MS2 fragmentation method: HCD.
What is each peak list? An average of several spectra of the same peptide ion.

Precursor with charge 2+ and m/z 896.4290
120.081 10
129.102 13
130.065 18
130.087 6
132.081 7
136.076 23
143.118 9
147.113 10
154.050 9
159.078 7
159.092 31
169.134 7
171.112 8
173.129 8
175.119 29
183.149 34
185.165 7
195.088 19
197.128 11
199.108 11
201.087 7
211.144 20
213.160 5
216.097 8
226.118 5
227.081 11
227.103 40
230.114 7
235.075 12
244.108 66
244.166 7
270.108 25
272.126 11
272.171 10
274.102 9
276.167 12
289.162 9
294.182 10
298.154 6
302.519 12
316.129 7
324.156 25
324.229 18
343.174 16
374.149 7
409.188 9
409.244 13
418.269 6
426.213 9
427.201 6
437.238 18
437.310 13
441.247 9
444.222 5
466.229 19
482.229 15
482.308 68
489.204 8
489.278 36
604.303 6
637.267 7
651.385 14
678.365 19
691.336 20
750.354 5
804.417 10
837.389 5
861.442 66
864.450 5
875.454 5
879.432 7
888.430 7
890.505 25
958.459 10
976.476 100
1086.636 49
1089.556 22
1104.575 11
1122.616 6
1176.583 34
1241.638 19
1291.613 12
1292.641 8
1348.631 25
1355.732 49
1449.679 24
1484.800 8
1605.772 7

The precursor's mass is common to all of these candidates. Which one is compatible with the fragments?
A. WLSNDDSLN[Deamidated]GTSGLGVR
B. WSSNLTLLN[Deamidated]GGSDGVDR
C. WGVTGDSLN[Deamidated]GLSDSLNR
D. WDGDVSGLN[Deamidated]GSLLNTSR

C fits best.

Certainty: 99%
Annotated peaks:
y1 +R: 175.119
y2 +N: 289.162
y4 +SL: 489.278
y5 +D: 604.303
y6 +S: 691.336
y7 +L: 804.417
y8 +G: 861.442
y9 +N[Deamidated]: 976.476
y10 +L: 1089.556
y11 +S: 1176.583
y12 +D: 1291.613
y13 +G: 1348.631
y14 +T: 1449.679
y16 +GV: 1605.772
b2 +WG: 244.108
b3 +V: 343.174
b4 +T: 444.222
y9-H2O: 958.459
b4-H2O: 426.213
internal TGD: 274.102
immonium W: 159.092